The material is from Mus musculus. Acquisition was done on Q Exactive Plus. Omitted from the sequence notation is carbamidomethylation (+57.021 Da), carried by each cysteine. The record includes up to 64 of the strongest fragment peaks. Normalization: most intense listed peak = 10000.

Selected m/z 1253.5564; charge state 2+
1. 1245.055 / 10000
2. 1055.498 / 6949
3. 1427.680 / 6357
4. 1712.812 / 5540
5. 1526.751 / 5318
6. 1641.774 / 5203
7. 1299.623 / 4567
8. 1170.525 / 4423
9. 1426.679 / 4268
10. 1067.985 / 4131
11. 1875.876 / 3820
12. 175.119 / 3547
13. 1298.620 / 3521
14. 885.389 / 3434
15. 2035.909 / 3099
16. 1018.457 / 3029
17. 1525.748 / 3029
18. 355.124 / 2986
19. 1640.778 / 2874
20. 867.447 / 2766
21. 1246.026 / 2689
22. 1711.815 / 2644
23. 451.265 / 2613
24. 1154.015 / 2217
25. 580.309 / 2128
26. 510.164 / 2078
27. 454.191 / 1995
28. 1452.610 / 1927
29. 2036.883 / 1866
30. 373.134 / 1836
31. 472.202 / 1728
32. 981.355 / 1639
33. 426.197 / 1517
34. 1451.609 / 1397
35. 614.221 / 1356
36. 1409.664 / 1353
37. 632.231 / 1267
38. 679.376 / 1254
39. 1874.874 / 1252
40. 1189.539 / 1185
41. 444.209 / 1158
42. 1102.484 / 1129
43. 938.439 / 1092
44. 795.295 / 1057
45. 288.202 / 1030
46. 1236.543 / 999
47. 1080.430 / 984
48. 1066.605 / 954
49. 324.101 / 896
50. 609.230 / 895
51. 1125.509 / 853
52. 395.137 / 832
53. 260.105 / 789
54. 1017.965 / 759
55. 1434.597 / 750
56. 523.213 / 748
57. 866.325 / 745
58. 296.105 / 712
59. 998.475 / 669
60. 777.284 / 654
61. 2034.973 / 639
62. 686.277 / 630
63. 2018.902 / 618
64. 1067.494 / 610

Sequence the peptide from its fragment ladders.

A neutral mass of 2505.098 Da follows from the precursor at m/z 1253.5564 with charge 2+.

y series, read from the C-terminus, beginning at water plus a proton (19.018):
y1 175.119: +156.101 = R
y2 288.202: +113.083 = L/I
y3 451.265: +163.063 = Y
y4 580.309: +129.044 = E
y5 679.376: +99.067 = V
y7 867.447: +188.071 = a gap that fits G + M, or S + T (order open)
y8 998.475: +131.028 = M
y9 1055.498: +57.023 = G
y10 1170.525: +115.027 = D
y11 1298.620: +128.095 = K
y12 1426.679: +128.059 = Q
y13 1525.748: +99.069 = V
y14 1640.778: +115.030 = D
y15 1711.815: +71.037 = A
y16 1874.874: +163.059 = Y
Gap from the last y ion to MH+: 631.23 = a gap, left open

b ions: N-terminus first, starting mass one proton (1.007):
b? 373.134: +372.127 = a gap, left open
b? 472.202: +99.068 = V
b? 632.231: +160.029 = C(+57.02)
b? 795.295: +163.064 = Y
b? 866.325: +71.030 = A
b? 981.355: +115.030 = D
b? 1080.430: +99.075 = V
b? 1451.609: +371.179 = a gap, left open

Combined: <372.127>VCYADVQKDGM<188.071>VEYLR. These steps give only the mass of each gap. I and L are not distinguished.

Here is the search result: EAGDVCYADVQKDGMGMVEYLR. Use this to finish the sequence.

372.127: EAGD, 372.128 by calculation
188.071: GM, 188.062 by calculation
Whole peptide: calculated 2505.097 Da, measured 2505.098.

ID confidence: high
Peak assignments: 175.12 -> y(1) | 260.11 -> int(VC) | 288.20 -> y(2) | 296.11 -> int(CY-CO) | 324.10 -> int(CY) | 355.12 -> b(4)-H2O | 373.13 -> b(4) | 395.14 -> int(CYA) | 444.21 -> a(5) | 451.27 -> y(3) | 454.19 -> b(5)-H2O | 472.20 -> b(5) | 510.16 -> int(CYAD) | 523.21 -> int(MVEY) | 580.31 -> y(4) | 614.22 -> b(6)-H2O | 632.23 -> b(6) | 679.38 -> y(5) | 777.28 -> b(7)-H2O | 795.30 -> b(7) | 866.33 -> b(8) | 867.45 -> y(7) | 981.36 -> b(9) | 998.48 -> y(8) | 1017.97 -> y(17)++ | 1055.50 -> y(9) | 1067.49 -> y(18)++ | 1080.43 -> b(10) | 1170.53 -> y(10) | 1298.62 -> y(11) | 1299.62 -> y(11) isotope | 1409.66 -> y(12)-NH3 | 1426.68 -> y(12) | 1427.68 -> y(12) isotope | 1451.61 -> b(13) | 1452.61 -> b(13) isotope | 1525.75 -> y(13) | 1526.75 -> y(13) isotope | 1640.78 -> y(14) | 1641.77 -> y(14) isotope | 1711.82 -> y(15) | 1874.87 -> y(16)